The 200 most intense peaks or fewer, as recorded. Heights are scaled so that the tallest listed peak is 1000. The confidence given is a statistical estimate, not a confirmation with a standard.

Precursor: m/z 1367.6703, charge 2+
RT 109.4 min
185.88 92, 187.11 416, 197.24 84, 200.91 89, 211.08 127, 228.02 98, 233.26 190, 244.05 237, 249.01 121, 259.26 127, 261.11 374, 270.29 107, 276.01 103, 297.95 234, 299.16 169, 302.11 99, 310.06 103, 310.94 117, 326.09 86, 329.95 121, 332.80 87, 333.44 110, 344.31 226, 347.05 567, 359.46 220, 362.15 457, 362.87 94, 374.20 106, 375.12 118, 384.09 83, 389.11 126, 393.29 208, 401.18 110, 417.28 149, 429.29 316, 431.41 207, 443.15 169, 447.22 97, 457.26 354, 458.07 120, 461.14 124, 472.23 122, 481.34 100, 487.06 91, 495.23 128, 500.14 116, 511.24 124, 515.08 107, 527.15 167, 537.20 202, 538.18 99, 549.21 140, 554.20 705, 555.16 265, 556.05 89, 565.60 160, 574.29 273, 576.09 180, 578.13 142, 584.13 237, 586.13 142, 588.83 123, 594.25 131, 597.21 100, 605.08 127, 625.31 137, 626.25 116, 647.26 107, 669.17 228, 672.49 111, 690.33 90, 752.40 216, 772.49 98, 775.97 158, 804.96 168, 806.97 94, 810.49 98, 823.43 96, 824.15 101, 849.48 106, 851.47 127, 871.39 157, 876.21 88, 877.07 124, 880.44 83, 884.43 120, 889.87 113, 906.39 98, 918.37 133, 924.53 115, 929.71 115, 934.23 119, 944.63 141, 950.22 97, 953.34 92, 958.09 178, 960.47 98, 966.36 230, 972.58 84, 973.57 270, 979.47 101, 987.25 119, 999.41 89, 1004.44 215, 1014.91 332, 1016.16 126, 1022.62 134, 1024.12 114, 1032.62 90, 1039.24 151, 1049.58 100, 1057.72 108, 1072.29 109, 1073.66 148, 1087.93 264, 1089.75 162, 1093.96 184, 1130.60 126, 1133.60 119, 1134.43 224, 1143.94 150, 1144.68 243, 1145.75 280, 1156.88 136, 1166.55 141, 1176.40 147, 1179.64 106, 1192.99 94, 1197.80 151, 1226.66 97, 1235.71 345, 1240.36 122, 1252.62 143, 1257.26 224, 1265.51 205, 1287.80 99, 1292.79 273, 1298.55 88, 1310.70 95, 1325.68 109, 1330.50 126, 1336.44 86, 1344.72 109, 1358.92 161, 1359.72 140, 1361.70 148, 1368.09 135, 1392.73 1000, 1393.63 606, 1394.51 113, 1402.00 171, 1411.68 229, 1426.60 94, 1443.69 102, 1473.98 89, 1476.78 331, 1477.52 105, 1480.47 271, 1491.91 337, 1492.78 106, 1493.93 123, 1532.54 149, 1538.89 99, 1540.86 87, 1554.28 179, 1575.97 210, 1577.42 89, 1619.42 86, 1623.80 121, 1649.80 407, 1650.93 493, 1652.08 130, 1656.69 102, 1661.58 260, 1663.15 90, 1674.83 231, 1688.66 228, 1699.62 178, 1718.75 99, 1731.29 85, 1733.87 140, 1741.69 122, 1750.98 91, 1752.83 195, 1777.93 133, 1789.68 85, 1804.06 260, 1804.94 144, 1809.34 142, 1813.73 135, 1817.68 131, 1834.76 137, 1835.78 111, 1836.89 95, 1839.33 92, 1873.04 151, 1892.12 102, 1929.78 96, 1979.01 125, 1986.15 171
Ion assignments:
y4+ 554.20
y9+ 1144.68
y11+ +TF 1392.73
y12+ +V 1491.91
y14+ +GT 1649.80
y15+ +Q 1777.93
b2+ +IM[Oxidation] 261.11
b3+ +T 362.15
b5+ +LV 574.29
b14+ 1443.69
b16+ +FQ 1718.75
y4-NH3+ 537.20
y8-NH3+ 999.41
b4-H2O+ 457.26
a4+ 447.22
p-H2O++ 1358.92
b4-H2O+ isotope 458.07
y4+ isotope 555.16
y11+ isotope 1393.63
y12+ isotope 1492.78
y14+ isotope 1650.93
What it could be: {"IM[Oxidation]TLVDPNGQGTVTFQSFIDFMTR": "99%"}
Modifications: oxidation on M2
Precursor error: +4.3 ppm
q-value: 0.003
Protein match: Alpha-actinin-2 (ACTN2, P35609)
Protein positions: 797-820
Protein's organism: Homo sapiens
Precursor neutral mass: 2733.326 Da
Order not shown by the fragments: I1-M2, L4-V5, D6-G9, G11-T12, S17-D20, F21-R24

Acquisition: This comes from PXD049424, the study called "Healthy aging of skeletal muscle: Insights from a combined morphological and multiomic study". Source organism: Homo sapiens. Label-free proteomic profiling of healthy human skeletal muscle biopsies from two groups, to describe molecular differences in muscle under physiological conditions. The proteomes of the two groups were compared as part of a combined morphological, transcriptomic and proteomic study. Experimental condition: material: skeletal muscle biopsy; clinical group: healthy (no neuromuscular disorder); extract: whole tissue protein lysate, tryptic digest. The peptides come from proteins digested with trypsin. The fragmentation method was HCD, and the measurements were made on Orbitrap Fusion Lumos. Low-resolution MS/MS; allow 0.5 m/z on fragment masses.